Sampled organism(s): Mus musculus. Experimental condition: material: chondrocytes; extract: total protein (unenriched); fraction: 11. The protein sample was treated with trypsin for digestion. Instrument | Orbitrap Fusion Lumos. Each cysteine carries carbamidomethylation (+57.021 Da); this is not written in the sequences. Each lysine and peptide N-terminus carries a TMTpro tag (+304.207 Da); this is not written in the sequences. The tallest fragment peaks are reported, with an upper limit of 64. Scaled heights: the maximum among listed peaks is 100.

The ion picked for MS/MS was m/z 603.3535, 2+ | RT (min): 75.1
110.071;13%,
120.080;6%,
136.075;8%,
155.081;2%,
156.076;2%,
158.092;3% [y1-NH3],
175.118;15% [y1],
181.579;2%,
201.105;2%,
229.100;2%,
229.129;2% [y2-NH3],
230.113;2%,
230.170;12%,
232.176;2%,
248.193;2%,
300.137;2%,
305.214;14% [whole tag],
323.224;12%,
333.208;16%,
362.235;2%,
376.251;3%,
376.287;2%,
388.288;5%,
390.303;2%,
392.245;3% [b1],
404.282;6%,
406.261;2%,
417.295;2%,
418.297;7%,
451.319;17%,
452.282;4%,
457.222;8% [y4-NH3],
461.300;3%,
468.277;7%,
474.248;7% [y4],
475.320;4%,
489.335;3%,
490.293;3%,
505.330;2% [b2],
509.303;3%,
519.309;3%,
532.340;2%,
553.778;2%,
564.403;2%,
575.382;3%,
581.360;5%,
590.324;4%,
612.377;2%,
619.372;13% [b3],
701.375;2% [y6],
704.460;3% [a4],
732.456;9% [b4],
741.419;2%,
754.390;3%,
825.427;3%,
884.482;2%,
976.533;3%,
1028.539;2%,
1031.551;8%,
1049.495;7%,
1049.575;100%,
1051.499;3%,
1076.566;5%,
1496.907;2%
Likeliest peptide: SLNIPMAR (0.98)
Mass error: +0.1 ppm | Share of listed intensity explained: 20% | Bonds covered: 5 of 7 | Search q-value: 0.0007 | Residues whose order the peaks leave open: P5-A7